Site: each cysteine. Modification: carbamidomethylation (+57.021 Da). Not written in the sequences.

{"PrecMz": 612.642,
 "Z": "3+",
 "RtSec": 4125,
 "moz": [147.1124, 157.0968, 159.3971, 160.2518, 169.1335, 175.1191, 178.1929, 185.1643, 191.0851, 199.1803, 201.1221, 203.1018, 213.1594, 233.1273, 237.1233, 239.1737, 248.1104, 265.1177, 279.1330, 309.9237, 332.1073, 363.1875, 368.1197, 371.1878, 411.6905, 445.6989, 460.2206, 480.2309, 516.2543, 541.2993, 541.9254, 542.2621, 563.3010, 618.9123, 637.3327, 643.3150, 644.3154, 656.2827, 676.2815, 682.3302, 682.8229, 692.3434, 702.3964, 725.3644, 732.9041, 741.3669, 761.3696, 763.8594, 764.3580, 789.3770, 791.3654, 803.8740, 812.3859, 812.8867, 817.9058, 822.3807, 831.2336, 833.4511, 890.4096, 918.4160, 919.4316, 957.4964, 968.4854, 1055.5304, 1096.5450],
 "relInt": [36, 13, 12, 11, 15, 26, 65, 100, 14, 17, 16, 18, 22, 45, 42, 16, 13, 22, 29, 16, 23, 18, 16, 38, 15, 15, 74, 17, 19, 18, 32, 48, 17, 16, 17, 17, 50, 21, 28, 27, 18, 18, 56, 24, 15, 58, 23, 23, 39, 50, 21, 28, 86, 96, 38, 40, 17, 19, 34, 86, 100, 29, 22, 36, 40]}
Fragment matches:
mz,ion
147.11,y1
363.19,y3
563.30,y5
692.34,y6
968.49,y8
1055.53,y9
682.33,y12++
763.86,y13++
812.39,y14++
541.93,y14+++
213.16,b2
516.25,b9++
803.87,y14-NH3++
764.36,b7-NH3
185.16,a2
656.28,internal PYGNHS
542.26,y14+++ M+1
812.89,y14++ M+1
Candidate: LVPYGNHSYLESLTDK - 0.99
Modified residues: none | Elemental formula: C83H126N20O27 | Monoisotopic mass: 1834.9101 Da | Stretches of unproven order: L1-V2, G5-H7, S12-L13, T14-D15

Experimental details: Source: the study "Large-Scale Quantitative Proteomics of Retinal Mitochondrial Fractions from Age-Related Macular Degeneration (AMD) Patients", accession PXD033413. Sampled organism(s): Homo sapiens. Proteins were subjected to digestion with trypsin. Instrument: Orbitrap Fusion Lumos.